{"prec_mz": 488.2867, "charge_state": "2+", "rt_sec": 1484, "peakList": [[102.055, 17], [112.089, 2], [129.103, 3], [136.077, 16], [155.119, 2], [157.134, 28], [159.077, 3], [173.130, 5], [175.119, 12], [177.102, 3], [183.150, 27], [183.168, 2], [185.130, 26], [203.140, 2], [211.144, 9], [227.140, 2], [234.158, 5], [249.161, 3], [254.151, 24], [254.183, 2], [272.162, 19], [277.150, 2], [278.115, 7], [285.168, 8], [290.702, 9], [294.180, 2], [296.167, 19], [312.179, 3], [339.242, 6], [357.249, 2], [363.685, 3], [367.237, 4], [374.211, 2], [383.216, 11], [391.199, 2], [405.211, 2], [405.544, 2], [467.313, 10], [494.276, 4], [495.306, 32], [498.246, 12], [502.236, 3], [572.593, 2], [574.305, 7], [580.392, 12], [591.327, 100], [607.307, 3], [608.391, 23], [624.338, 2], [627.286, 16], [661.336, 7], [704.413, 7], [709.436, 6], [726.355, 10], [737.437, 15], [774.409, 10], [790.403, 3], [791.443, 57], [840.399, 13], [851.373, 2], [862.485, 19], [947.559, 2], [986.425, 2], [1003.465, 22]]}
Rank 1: LASLPGVYR
Match confidence: almost certain, 99%
Elemental formula: C45H74N12O12 | Calculated mass: 974.5549 Da | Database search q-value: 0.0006 | Order not fixed by the main ion series: G6-Y8
Fragment assignments:
* 112.089 = Imm-R-NH3
* 136.077 = Imm-Y
* 157.134 = a_2
* 159.077 = internal AS
* 175.119 = y_1
* 183.150 = internal LP-CO
* 185.130 = b_2
* 211.144 = internal LP
* 254.151 = b_3-H2O
* 272.162 = b_3
* 296.167 = y_5 2+
* 367.237 = b_4-H2O
* 494.276 = y_4
* 574.305 = y_5-NH3
* 591.327 = y_5
* 704.413 = y_6
* 774.409 = y_7-NH3
* 791.443 = y_7
* 862.485 = y_8

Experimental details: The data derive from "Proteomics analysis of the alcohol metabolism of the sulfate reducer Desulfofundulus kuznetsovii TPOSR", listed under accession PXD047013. The sample is from Desulfofundulus sp. TPOSR. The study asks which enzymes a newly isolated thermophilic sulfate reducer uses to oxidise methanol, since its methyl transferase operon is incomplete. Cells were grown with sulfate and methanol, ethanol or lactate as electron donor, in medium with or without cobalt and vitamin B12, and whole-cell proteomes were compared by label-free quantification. Recorded for this sample: strain: TPOSR (DSM 110707); genome: GCF_011393055.1; material: cells; treatment: lactate (20 mM) as electron donor; time: mid-exponential phase. Proteins were proteolysed with trypsin. MS2 spectra: HCD, acquired on Orbitrap Exploris 480.